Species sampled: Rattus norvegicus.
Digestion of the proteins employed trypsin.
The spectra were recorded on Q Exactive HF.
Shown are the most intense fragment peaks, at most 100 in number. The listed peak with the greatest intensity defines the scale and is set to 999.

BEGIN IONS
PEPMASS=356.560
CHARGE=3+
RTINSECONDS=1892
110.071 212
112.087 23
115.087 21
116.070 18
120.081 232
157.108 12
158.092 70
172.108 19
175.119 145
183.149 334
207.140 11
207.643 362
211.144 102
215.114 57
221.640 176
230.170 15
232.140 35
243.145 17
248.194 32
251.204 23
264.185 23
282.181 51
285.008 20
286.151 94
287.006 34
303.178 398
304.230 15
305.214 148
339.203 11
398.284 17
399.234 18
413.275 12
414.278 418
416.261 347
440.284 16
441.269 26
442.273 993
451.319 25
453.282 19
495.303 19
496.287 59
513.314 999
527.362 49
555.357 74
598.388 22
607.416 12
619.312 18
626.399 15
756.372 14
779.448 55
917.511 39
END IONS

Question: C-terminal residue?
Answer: Arginine, symbol R.

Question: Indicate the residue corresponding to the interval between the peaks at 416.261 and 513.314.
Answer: Subtraction gives 97.053, which matches the residue mass of proline (P) (97.053).

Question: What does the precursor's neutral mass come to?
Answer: Multiplying (m/z − 1.00728) by 3 gives a neutral mass of 1066.658 Da.

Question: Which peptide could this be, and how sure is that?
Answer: [TMTpro]-HIPIAGR [0.99]

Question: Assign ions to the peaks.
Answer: 175.12 y1, 232.14 y2, 303.18 y3, 416.26 y4, 513.31 y5, 626.40 y6, 442.27 b1, 221.64 b1^2+, 555.36 b2, 157.11 y1-H2O, 158.09 y1-NH3, 215.11 y2-NH3, 286.15 y3-NH3, 399.23 y4-NH3, 496.29 y5-NH3, 414.28 a1, 527.36 a2, 183.15 internal IP-CO, 211.14 internal IP, 282.18 internal PIA, 339.20 internal PIAG, 110.07 Imm-H, 112.09 Imm-R-NH3, 305.21 tag ion

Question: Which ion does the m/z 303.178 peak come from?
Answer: Assignment for m/z 303.178: y3, i.e. the last 3 residues (AGR), charge 1+.

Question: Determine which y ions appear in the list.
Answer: y1, y2, y3, y4, y5 and y6.

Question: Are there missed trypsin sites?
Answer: No missed sites.